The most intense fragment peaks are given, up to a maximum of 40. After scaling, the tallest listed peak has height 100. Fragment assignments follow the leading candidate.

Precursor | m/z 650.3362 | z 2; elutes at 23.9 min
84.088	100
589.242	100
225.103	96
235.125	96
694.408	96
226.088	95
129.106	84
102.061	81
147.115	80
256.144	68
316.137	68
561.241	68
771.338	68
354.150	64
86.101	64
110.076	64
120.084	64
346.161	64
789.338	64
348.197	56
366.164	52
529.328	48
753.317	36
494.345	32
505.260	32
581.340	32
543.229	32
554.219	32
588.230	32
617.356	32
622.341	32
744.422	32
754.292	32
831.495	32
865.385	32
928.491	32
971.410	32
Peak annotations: y1 at 147.115, y5 at 581.340, y6 at 694.408, y7 at 831.495, y8 at 928.491, y1-H2O at 129.106, b2-H2O at 225.103, b2-NH3 at 226.088, b3-H2O at 354.150, b5-H2O at 588.230, b5-NH3 at 589.242, b7-NH3 at 789.338, internal LSF at 348.197, imm(F) at 120.084
Best hit: QNEPHLSLSFK
Probability: 99%
Alternative assignments: none in contention
Mods: none
Precursor mass error: -3.1 ppm
Explained intensity: 44%
Backbone bonds with an ion: 5 of 10
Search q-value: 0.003
From protein: Cadmium, zinc and cobalt-transporting ATPase (cadA, Q59465)
Residues: 56-66
Measured neutral mass: 1298.658 Da

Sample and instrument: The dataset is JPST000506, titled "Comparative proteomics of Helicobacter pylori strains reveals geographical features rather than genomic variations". Experimental condition: organism: Helicobacter pylori. The peptides result from digestion with trypsin.